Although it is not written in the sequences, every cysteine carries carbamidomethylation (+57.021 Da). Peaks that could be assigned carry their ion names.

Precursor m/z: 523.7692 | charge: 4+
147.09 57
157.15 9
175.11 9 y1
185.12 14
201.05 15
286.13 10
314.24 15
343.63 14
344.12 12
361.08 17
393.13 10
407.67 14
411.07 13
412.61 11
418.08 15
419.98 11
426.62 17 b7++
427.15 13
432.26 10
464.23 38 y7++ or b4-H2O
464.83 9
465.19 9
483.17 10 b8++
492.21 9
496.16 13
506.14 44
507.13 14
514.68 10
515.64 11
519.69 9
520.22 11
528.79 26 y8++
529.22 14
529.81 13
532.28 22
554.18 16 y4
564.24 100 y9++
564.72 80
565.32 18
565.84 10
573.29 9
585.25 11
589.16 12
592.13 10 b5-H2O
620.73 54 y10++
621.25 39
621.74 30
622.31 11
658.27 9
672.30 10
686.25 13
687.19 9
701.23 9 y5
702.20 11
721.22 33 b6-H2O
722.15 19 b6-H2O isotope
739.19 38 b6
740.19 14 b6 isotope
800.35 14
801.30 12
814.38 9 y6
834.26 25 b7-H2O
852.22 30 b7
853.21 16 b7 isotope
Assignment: EQHSQELLAELLM[Oxidation]HLER
Match confidence: 0.99
Mods: oxidation on M13
Formula: C89H146N26O30S
Theoretical neutral mass: 2091.0419 Da
Backbone bonds with an ion: 8 of 16
From protein: FAST kinase domain-containing protein 4 (Tbrg4, Q91YM4)
Protein positions: 195-211

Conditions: Source species: Mus musculus. The proteins had been digested by trypsin. Instrument used: Orbitrap Fusion Lumos. Fragmentation used: HCD. Fragment m/z values are accurate only to about 0.5.